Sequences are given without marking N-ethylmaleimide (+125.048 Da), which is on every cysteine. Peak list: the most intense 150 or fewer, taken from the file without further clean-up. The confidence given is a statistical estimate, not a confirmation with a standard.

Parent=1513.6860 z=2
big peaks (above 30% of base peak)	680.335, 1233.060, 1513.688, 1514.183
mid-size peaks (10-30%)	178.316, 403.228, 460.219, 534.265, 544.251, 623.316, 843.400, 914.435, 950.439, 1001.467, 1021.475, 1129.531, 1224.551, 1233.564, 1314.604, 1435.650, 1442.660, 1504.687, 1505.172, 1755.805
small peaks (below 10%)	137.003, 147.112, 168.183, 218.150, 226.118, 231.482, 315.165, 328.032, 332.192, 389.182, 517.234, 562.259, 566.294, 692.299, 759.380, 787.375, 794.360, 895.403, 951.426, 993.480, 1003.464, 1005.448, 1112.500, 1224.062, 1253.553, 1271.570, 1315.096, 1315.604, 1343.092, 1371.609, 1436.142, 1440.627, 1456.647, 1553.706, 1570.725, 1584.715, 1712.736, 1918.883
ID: GVGAGGYPQYASYGQQQGQQSAYGGYANAK - near certain
Molecular formula: C132H188N38O45
Monoisotopic mass: 3025.3591 Da
Precursor error: -0.5 ppm
Share of listed intensity explained: 91%
Backbone bonds with an ion: 23 of 29
Observed mass: 3025.357 Da
Order taken from the database: G1-V2, G3-A4, G6-Y7, P8-Q9, G14-Q15, G18-Q19
Assigned peaks: y1 147.112 | y2 218.150 | internal-PQ 226.118 | y3-NH3 315.165 | y3 332.192 | internal-YPQ 389.182 | y4 403.228 | internal-PQYA 460.219 | a7 534.265 | b7-H2O 544.251 | b7 562.259 | y5 566.294 | y6 623.316 | y7 680.335 | a9 759.380 | b9 787.375 | y8 843.400 | y9 914.435 | b10 950.439 | y18-NH3++ 951.426 | a11 993.480 | y10 1001.467 | y19++ 1003.464 | b11 1021.475 | y11-NH3 1112.500 | y11 1129.531 | y23-H2O++ 1224.062 | y23-NH3++ 1224.551 | y23++ 1233.060 | y23++ isotope 1233.564 | b13-H2O 1253.553 | b13 1271.570 | y13 1314.604 | y13 isotope 1315.604 | y25++ 1343.092 | y26++ 1371.609 | y28++ 1435.650 | y28++ isotope 1436.142 | y14 1442.660 | b15 1456.647 | parent-H2O++ 1504.687 | parent++ 1513.688 | parent++ isotope 1514.183 | y15-NH3 1553.706 | y15 1570.725 | b16 1584.715 | y17 1755.805 | y18 1918.883

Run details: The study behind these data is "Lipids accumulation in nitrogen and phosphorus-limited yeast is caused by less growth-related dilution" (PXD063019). The study's record names Yarrowia lipolytica and Rhodotorula toruloides. Sample conditions: strain: IFO0880; material: cells; method: label-free data-dependent acquisition, Orbitrap Fusion Lumos. The proteins underwent trypsin digestion. Fragmentation technique: HCD.